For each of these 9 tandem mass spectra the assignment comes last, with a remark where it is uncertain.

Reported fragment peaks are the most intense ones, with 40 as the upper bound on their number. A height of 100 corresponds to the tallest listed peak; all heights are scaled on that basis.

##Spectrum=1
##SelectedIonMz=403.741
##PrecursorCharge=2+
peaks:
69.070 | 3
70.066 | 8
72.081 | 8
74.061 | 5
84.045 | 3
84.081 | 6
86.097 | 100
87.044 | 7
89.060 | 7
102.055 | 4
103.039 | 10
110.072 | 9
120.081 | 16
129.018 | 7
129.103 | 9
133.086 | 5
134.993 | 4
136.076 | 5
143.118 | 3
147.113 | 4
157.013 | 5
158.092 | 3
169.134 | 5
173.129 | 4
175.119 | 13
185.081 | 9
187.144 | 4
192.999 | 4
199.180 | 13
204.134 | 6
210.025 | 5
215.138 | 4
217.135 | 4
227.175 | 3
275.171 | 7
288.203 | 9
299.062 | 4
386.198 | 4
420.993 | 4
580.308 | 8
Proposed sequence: ILASFAGK
Chance of being right: 45%
Annotation: y1 +K 147.113 | y2 +G 204.134 | y3 +A 275.171 | y6 +ASF 580.308 | b2 +IL 227.175 | y1-H2O 129.103 | a2 199.180 | imm(K-NH3) 84.081 | imm(L/I) 86.097 | imm(F) 120.081

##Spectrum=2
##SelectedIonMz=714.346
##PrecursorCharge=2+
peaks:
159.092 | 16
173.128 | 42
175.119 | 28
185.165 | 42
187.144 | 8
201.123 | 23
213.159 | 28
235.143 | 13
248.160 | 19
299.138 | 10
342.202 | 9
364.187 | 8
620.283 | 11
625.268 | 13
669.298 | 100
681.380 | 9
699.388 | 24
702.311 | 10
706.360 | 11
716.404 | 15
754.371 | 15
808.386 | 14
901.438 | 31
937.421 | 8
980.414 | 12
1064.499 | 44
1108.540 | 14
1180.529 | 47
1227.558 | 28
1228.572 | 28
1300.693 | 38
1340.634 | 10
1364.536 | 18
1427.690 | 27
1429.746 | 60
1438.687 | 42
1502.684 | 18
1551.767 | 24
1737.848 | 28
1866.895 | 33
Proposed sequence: SLYYFIQQDTK + a sodium ion in place of a proton (+21.982 Da) (site open)
Chance of being right: 90%
Annotation: y2 +TK 248.160 | y6 754.371 | y7 +F 901.438 | y8 +Y 1064.499 | y9 +Y 1227.558 | y10 +L 1340.634 | b2 +SL 201.123 | b3 +Y 364.187 | b9 1180.529 | a2 173.128 | y9 isotope 1228.572

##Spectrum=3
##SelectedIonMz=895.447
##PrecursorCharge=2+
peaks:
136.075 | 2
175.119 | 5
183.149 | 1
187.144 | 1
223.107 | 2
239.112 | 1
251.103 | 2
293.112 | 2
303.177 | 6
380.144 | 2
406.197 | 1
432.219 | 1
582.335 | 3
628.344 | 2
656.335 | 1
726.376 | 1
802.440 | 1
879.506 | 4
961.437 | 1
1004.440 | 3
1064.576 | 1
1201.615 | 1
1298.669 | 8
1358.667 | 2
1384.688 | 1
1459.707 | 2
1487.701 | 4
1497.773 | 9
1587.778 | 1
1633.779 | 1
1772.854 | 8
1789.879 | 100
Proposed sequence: [Delta:H(2)C(2)]-DFQAWLDAKKEEQR
Chance of being right: 30%
Annotation: y1 +R 175.119 | y2 +Q 303.177 | y3 +E 432.219 | b11 1358.667 | b12 +E 1487.701 | precursor 1789.879

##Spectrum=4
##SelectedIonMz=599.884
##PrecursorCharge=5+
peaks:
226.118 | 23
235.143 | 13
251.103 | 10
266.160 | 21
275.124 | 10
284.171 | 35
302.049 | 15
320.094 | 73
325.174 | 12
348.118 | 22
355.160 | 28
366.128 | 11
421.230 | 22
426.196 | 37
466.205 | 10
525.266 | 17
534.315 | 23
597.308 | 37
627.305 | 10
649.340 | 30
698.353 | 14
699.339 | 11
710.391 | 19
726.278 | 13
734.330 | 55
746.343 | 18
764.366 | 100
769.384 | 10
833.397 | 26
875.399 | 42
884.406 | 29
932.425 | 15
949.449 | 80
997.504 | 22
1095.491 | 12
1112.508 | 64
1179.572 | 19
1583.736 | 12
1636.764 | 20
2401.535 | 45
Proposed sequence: NSSYVHGGVDASGKPQEAVYGQN[Deamidated]DIHHK
Chance of being right: 90%
Chemical formula: C128H191N39O45; Backbone bonds with an ion: 8 of 27; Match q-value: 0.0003; Protein match: G3BP stress granule assembly factor 2 (G3bp2, A0ABK0L449)
Annotation: y2 +HK 284.171 | y3 +H 421.230 | y4 +I 534.315 | y5 +D 649.340 | y5 2+ 325.174 | y6 +N[Deamidated] 764.366 | y8 +GQ 949.449 | y9 +Y 1112.508 | y14 1636.764 | y2-H2O 266.160 | y7-NH3 875.399 | y8-NH3 932.425 | y9-NH3 1095.491 | int(PQ) 226.118 | int(SY) 251.103 | int(HH) 275.124 | int(PQE) 355.160 | int(PQEA) 426.196 | int(PQEAV) 525.266

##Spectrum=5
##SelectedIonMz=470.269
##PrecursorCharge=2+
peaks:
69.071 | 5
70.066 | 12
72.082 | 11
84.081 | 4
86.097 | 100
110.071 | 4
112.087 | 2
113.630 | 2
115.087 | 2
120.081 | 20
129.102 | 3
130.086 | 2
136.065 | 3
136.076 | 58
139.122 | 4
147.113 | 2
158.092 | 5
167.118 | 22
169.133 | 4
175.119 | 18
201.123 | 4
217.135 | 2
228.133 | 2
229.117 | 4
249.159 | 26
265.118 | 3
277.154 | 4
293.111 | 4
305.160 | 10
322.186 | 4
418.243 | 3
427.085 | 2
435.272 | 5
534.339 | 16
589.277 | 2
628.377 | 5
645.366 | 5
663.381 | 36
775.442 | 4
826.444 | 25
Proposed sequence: IYEVLFR
Chance of being right: 99%
Chemical formula: C46H70N10O11; Backbone bonds with an ion: 6 of 6; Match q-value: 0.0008; Protein match: Plectin (Plec, P30427)
Annotation: y1 +R 175.119 | y2 +F 322.186 | y3 +L 435.272 | y4 +V 534.339 | y5 +E 663.381 | y6 +Y 826.444 | b2 +IY 277.154 | y1-NH3 158.092 | y2-NH3 305.160 | y3-NH3 418.243 | y5-H2O 645.366 | a2 249.159 | int(EV-CO) 201.123 | int(EV) 229.117 | int(YE-CO) 265.118 | int(YE) 293.111 | imm(V) 72.082 | imm(L/I) 86.097 | imm(R-NH3) 112.087 | imm(F) 120.081 | imm(Y) 136.076

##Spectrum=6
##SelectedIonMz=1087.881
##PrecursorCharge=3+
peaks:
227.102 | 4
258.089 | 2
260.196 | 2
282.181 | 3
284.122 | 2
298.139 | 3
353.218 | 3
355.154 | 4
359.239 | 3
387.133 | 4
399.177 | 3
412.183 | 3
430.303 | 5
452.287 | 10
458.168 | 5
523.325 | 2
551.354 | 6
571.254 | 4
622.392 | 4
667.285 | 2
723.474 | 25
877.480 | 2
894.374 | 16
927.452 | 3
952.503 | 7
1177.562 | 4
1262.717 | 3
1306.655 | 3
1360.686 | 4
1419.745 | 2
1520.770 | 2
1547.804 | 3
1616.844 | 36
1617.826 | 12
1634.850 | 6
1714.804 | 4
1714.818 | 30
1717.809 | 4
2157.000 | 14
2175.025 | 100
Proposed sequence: VPLAAVAGSEGPEQLQPPC[Carbamidomethyl]PSQTGS[Phospho]PPVGLIK
Chance of being right: 80%
Annotation: y2 +IK 260.196 | y4 +GL 430.303 | y7 +PPV 723.474 | y13 1360.686 | y16 +PPC[Carbamidomethyl] 1714.818 | b5 452.287 | b6 +V 551.354 | b7 +A 622.392 | b11 952.503 | b14 +PEQ 1306.655 | b15 +L 1419.745 | b16 +Q 1547.804 | y13-H3PO4 1262.717 | y16-H3PO4 1616.844 | b10-H2O 877.480 | int(PE) 227.102 | int(PC[Carbamidomethyl]) 258.089 | int(PLA) 282.181 | int(EGP) 284.122 | int(PLAA) 353.218 | int(GPEQ) 412.183 | int(PLAAVA) 523.325 | int(PPC[Carbamidomethyl]PSQ) 667.285

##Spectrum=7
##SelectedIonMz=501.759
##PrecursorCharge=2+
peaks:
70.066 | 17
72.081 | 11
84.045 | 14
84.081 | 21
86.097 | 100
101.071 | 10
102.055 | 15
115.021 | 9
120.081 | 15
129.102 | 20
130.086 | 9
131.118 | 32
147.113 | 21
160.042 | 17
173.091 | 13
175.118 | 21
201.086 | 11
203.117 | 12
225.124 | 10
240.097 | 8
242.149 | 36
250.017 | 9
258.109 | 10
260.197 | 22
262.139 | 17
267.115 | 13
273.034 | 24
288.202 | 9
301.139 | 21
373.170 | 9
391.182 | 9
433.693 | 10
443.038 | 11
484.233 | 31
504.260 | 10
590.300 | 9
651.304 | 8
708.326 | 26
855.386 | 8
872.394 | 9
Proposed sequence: LQQELEDK
Chance of being right: 60%
Other possibilities: QLQELEDK (prob. 40%)
Another sequence also explains some of the peaks.
Annotation, taking the likeliest candidate: y1 +K 147.113 | y2 +D 262.139 | y3 +E 391.182 | y4 +L 504.260 | b2 +LQ 242.149 | y1-H2O 129.102 | y1-NH3 130.086 | y3-H2O 373.170 | y7-NH3 872.394 | b2-NH3 225.124 | imm(E-H2O) 84.045 | imm(K-NH3) 84.081 | imm(L/I) 86.097 | imm(Q) 101.071 | imm(E) 102.055

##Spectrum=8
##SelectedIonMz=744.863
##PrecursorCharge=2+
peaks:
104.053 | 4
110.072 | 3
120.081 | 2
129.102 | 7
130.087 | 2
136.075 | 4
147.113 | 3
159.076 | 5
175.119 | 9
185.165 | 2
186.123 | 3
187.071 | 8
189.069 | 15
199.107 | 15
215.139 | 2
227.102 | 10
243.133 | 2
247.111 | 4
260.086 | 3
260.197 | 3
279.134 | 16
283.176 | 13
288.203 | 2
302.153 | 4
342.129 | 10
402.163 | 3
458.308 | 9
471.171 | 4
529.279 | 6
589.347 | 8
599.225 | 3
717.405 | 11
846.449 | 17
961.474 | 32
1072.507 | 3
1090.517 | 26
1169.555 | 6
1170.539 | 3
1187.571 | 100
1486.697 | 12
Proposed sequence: MGIPEDEQMGLLR
Chance of being right: 99%
Chemical formula: C62H105N17O21S2; Backbone bonds with an ion: 10 of 12; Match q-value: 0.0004; Protein match: Myosin-9 (Myh9, Q62812)
Annotation: y1 +R 175.119 | y2 +L 288.203 | y4 +GL 458.308 | y5 +M 589.347 | y6 +Q 717.405 | y7 +E 846.449 | y8 +D 961.474 | y9 +E 1090.517 | y10 +P 1187.571 | b2 +MG 189.069 | b3 +I 302.153 | y9-H2O 1072.507 | y10-H2O 1169.555 | y10-NH3 1170.539 | int(PE-CO) 199.107 | int(PE) 227.102 | int(PED) 342.129 | int(PEDE) 471.171 | int(PEDEQ) 599.225 | imm(M) 104.053

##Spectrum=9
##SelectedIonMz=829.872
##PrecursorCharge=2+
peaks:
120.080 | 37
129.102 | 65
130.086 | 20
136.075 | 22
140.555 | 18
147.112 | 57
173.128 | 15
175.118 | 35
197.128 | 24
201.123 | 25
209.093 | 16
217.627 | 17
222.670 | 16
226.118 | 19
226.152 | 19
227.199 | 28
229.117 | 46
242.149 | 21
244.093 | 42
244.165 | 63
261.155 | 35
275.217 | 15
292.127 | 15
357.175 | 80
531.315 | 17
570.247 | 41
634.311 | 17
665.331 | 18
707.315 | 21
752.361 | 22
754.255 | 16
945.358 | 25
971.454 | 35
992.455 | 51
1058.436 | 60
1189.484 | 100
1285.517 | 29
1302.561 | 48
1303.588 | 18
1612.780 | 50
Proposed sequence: IDQLMIEMDGTENK, carrying a sodium ion in place of a proton (+21.982 Da) at an undetermined site
Chance of being right: 90%
Annotation: y1 +K 147.112 | y2 +N 261.155 | y5 +GTE[Cation:Na] 570.247 | y8 +EMD 945.358 | y9 +I 1058.436 | y10 +M 1189.484 | y11 +L 1302.561 | b2 +ID 229.117 | b3 +Q 357.175 | y1-H2O 129.102 | y1-NH3 130.086 | a2 201.123 | int(QL) 242.149 | int(DQ) 244.093

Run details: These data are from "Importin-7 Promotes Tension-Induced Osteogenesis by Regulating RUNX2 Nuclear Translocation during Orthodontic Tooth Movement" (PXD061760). Biological source: Rattus norvegicus. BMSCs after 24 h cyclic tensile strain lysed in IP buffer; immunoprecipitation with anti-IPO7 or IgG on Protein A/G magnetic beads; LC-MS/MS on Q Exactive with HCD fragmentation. Proteolysis: trypsin. Instrument used: Q Exactive. The peak lists were processed by MaxQuant, which moves fragments of known charge to their 1+ m/z.